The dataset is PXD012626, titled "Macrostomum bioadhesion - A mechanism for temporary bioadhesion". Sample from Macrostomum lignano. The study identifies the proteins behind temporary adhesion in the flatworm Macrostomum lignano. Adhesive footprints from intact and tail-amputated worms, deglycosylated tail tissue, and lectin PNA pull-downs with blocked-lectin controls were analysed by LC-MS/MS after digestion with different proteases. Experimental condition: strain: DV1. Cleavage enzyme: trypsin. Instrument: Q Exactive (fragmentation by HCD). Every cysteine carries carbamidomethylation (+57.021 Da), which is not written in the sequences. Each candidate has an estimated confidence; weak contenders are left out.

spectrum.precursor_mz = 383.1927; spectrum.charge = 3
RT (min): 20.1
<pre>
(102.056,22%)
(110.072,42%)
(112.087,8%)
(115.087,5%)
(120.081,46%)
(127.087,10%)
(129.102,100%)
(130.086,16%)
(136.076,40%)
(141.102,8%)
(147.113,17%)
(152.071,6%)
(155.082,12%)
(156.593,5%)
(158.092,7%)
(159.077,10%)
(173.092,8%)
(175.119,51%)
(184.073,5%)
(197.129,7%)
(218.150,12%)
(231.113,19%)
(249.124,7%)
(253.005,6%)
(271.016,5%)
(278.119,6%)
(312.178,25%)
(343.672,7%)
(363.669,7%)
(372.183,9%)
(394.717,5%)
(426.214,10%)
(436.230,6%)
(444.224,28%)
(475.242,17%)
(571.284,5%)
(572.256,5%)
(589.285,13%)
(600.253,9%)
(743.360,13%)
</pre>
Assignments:
a1+	102.056
H immonium	110.072
R-NH3 immonium	112.087
F immonium	120.081
GP-CO internal	127.087
Y immonium	136.076
GP internal	155.082
y2++	156.593
y1-NH3+	158.092
y1+	175.119
a2+	249.124
y2+	312.178
y5++	343.672
y6-NH3++	363.669
y6++	372.183
y7++	436.230
b4-H2O+	444.224
y3+	475.242
y4-NH3+	572.256
y4+	589.285
y6+	743.360
Peptide: EFKGPNYHR, firm
Chemical formula: C52H74N16O14 | Calculated monoisotopic mass: 1146.5570 Da | Error: -0.7 ppm | Matched intensity: 60% | Cleavages seen: 7 of 8 | Measured neutral mass: 1146.556 Da